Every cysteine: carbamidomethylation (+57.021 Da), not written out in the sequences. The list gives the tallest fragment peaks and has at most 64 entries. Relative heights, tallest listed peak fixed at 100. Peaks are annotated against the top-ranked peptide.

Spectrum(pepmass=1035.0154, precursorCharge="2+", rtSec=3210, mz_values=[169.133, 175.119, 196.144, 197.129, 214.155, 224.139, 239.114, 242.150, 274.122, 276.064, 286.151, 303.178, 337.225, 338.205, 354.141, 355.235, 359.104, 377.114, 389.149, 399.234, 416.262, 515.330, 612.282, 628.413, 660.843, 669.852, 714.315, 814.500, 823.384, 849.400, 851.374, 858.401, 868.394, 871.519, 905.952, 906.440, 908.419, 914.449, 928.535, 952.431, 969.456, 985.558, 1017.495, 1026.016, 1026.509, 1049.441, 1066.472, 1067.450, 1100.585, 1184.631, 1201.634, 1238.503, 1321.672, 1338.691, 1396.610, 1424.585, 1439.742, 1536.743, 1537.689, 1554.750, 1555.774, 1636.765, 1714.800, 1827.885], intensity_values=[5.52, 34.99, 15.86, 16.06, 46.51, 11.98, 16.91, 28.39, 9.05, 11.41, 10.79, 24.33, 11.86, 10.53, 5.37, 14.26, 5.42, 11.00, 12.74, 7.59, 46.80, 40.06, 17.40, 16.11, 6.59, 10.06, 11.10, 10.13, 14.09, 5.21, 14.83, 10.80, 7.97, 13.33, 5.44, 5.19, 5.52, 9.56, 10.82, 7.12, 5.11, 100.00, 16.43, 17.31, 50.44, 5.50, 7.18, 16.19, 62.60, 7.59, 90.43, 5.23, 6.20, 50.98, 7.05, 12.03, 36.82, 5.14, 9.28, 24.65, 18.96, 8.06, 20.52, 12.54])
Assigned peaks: 175.12 is y1+ +R | 303.18 is y2+ +Q | 416.26 is y3+ +L | 515.33 is y4+ +V | 628.41 is y5+ +I | 814.50 is y6+ +W | 871.52 is y7+ +G | 928.54 is y8+ +G | 985.56 is y9+ +G | 1100.59 is y10+ +D | 1201.63 is y11+ +T | 1338.69 is y12+ +H | 669.85 is y12++ | 1439.74 is y13+ +T | 1714.80 is y15+ +CD | 1827.89 is y16+ +L | 914.45 is y16++ | 242.15 is b2+ +QI | 355.24 is b3+ +L | 868.39 is b7+ | 286.15 is y2-NH3+ | 399.23 is y3-NH3+ | 1321.67 is y12-NH3+ | 660.84 is y12-H2O++ | 224.14 is b2-H2O+ | 337.23 is b3-H2O+ | 338.21 is b3-NH3+ | 612.28 is b5-H2O+ | 714.32 is b6-NH3+ | 851.37 is b7-NH3+ | 1066.47 is b9-H2O+ | 1067.45 is b9-NH3+ | 1238.50 is b12-NH3+ | 1424.59 is b13-NH3+ | 1537.69 is b14-NH3+ | 214.16 is a2+ | 1026.02 is prec-H2O++ | 1026.51 is prec-NH3++ | 239.11 is int. TH | 274.12 is int. LC | 276.06 is int. CD | 354.14 is int. DTH | 359.10 is int. CDT-H2O | 377.11 is int. CDT | 389.15 is int. LCD
Sequence: QILCDTHTDGGGWIVLQR (prob. 0.99)
Modified residues: only the fixed ones
Formula: C89H141N27O28S
Calculated mass: 2068.0160 Da
Bonds covered: 15 of 17
Order not shown by the fragments: Q1-I2, C4-D5

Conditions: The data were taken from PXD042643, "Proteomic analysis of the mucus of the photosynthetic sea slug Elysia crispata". Sample origin: Elysia crispata. Sample conditions: material: mucus; time: adult. The protease used was trypsin. Mass spectrometer: Q Exactive. Fragmentation method: HCD.